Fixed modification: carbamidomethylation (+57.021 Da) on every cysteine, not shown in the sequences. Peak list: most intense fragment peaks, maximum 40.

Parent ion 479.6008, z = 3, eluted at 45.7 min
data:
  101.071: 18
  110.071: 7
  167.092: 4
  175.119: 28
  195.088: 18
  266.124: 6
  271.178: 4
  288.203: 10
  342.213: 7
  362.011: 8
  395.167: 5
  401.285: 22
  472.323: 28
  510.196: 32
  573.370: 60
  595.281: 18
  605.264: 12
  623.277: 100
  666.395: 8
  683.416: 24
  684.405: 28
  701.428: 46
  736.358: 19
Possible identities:
1. GHAEDLLQTALLR [99%]
Calculated monoisotopic mass: 1435.7783 Da
Bonds covered: 11 of 12
Protein's organism: Amycolatopsis mediterranei
Observed mass: 1435.781 Da
Order not fixed by the main ion series: G1-H2
Fragment annotation: [(101.07, "imm. Q"), (110.07, "imm. H"), (167.09, "a2"), (175.12, "y1"), (195.09, "b2"), (266.12, "b3"), (271.18, "y2-NH3"), (288.20, "y2"), (342.21, "y6-H2O 2+"), (395.17, "b4"), (401.29, "y3"), (472.32, "y4"), (510.20, "b5"), (573.37, "y5"), (595.28, "a6"), (605.26, "b6-H2O"), (623.28, "b6"), (683.42, "y6-H2O"), (684.41, "y6-NH3"), (701.43, "y6"), (736.36, "b7")]

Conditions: Organism of origin: Amycolatopsis mediterranei S699. Conditions of this sample: material: cells. Protease used: trypsin. Acquisition instrument: Q Exactive.